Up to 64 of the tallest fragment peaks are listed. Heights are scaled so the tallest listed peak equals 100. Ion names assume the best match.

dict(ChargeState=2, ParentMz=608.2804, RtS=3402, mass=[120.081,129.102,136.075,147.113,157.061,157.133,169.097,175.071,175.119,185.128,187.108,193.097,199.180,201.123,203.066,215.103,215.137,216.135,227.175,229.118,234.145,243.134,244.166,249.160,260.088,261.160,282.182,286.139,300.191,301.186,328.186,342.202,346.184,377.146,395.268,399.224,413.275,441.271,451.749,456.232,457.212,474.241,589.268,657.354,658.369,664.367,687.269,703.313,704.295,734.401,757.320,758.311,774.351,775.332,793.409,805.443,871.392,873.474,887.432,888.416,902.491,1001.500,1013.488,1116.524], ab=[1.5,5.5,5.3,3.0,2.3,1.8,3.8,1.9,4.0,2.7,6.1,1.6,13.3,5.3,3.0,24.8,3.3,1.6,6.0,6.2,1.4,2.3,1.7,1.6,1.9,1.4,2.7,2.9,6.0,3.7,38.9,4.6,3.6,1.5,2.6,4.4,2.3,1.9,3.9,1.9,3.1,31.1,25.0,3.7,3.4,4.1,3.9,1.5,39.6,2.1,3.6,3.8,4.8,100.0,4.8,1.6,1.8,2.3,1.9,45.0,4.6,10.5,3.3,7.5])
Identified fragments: 147.113 y1 +K, 244.166 y2 +P, 301.186 y3 +G, 664.367 y6 +YTV, 793.409 y7 +E, 1013.488 y9 +GY, 203.066 b2 +SD, 260.088 b3 +G, 129.102 y1-H2O, 175.071 a2, 136.075 Imm-Y
Likeliest peptide: SDGYEYTVGPK (0.90)
Molecular formula: C54H78N12O20; Theoretical neutral mass: 1214.5455 Da; Backbone bonds with an ion: 7 of 10; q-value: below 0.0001; Measured neutral mass: 1214.546 Da

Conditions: The proteins underwent trypsin digestion. Frag. method: HCD.